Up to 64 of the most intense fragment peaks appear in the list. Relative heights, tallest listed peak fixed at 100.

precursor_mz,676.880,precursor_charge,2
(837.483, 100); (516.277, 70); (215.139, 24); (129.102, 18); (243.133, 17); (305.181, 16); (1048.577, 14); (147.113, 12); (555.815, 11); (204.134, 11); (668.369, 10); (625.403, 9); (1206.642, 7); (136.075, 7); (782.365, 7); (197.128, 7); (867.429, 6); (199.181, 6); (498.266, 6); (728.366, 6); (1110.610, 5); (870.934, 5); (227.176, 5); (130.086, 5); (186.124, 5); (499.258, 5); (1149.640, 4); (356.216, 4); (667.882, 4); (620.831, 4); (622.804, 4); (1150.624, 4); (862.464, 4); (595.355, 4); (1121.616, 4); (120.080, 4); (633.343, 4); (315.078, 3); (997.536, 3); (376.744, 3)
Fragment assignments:
* 147.113 = y1
* 204.134 = y2
* 305.181 = y3
* 516.277 = y5
* 728.366 = y7
* 997.536 = y9
* 1110.610 = y10
* 555.815 = y10^2
* 243.133 = b2
* 356.216 = b3
* 625.403 = b5
* 837.483 = b7
* 1048.577 = b9
* 1149.640 = b10
* 1206.642 = b11
* 129.102 = y1-H2O
* 130.086 = y1-NH3
* 186.124 = y2-H2O
* 498.266 = y5-H2O
* 499.258 = y5-NH3
* 867.429 = y8-NH3
* 215.139 = a2
* 667.882 = prec-H2O^2
* 668.369 = prec-NH3^2
* 199.181 = internal-LL-CO
* 227.176 = internal-LL
Proposed peptide: LELLRPDPNTGK (confidence 99%)
Monoisotopic mass: 1351.7460 Da
Matched intensity: 86%
Backbone bonds with an ion: 7 of 11
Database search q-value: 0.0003
Source protein: Splicing factor 3B subunit 3 (SF3B3, Q15393)
Location: 38-49
Species: Homo sapiens
Cleavage: one end was not made by the enzyme
Order not fixed by the main ion series: L1-E2, L4-R5, P6-D7, P8-N9

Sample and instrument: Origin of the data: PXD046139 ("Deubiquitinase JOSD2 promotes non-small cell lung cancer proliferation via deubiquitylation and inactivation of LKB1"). Sample species: Homo sapiens. Experimental condition: material: cell lysate affinity pull-down. Cleavage enzyme: trypsin. Fragmentation: HCD; instrument: Q Exactive Plus.